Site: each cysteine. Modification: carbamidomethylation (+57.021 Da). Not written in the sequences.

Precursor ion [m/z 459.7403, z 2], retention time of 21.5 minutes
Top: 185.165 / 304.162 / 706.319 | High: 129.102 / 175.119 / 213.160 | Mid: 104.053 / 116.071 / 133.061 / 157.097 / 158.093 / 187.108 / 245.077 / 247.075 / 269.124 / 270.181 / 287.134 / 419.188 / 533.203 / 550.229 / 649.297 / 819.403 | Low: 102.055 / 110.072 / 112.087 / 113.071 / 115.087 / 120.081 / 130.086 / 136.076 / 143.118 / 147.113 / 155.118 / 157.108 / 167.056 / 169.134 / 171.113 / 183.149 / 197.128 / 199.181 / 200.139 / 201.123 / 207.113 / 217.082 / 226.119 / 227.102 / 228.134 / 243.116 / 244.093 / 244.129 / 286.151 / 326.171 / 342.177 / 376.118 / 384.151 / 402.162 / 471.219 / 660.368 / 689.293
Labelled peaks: 102.055 imm E; 104.053 imm M; 112.087 imm R-NH3; 129.102 int GV-CO; 143.118 int LG-CO; 157.097 int GV; 157.108 y1-H2O; 158.093 y1-NH3; 171.113 int LG; 175.119 y1; 185.165 a2; 213.160 b2; 217.082 int DE-CO; 245.077 int DE; 247.075 int MD; 270.181 b3; 286.151 y2-H2O; 287.134 y2-NH3; 304.162 y2; 376.118 int MDE; 402.162 y3-NH3; 419.188 y3; 533.203 y4-NH3; 550.229 y4; 649.297 y5; 689.293 y6-NH3; 706.319 y6; 819.403 y7
Best candidate: VLGVMDER
Conf.: 99%
Elemental formula: C38H67N11O13S
Monoisotopic mass: 917.4641 Da
Explained intensity: 83%
Cleavages seen: 7 of 7
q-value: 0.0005
Precursor neutral mass: 917.466 Da

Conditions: Protease used: trypsin. Recorded on Q Exactive.